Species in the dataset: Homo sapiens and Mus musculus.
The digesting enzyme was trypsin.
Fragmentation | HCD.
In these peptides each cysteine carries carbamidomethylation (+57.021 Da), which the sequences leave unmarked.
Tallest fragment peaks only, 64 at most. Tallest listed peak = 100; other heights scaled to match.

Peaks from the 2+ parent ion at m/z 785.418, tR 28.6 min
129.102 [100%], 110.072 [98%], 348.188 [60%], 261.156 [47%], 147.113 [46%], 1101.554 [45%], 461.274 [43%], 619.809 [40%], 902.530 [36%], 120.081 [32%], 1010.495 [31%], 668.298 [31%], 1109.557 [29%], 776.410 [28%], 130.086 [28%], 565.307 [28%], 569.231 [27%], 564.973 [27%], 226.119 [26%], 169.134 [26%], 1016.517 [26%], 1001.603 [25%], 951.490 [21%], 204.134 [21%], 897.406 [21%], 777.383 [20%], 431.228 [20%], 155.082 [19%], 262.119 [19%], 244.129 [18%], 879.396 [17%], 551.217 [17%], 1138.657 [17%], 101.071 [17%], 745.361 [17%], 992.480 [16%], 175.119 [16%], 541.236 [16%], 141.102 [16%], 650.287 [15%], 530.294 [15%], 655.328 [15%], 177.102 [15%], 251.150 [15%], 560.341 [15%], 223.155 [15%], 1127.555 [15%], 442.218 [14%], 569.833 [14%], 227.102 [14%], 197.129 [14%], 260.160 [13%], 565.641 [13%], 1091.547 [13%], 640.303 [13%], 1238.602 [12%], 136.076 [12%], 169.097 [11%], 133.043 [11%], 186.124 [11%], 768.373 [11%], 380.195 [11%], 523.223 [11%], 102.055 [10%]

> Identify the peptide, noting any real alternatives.
ESSQHVTQLVLSNK 0.99

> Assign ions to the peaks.
101.07 = immonium Q; 102.06 = a1; 110.07 = immonium H; 129.10 = y1-H2O; 130.09 = y1-NH3; 147.11 = y1; 244.13 = y2-NH3; 261.16 = y2; 348.19 = y3; 461.27 = y4; 541.24 = a5; 551.22 = b5-H2O; 560.34 = y5; 569.23 = b5; 569.83 = y10²⁺; 640.30 = a6; 650.29 = b6-H2O; 668.30 = b6; 776.41 = p-H2O²⁺; 879.40 = b8-H2O; 897.41 = b8; 902.53 = y8; 992.48 = b9-H2O; 1001.60 = y9; 1010.50 = b9; 1091.55 = b10-H2O; 1109.56 = b10; 1138.66 = y10

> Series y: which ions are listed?
y1, y2, y3, y4, y5, y8, y9 and y10.

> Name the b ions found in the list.
b5, b6, b8, b9 and b10.

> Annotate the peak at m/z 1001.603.
m/z 1001.603 is due to y9, that is, the last 9 residues (VTQLVLSNK), charge 1+.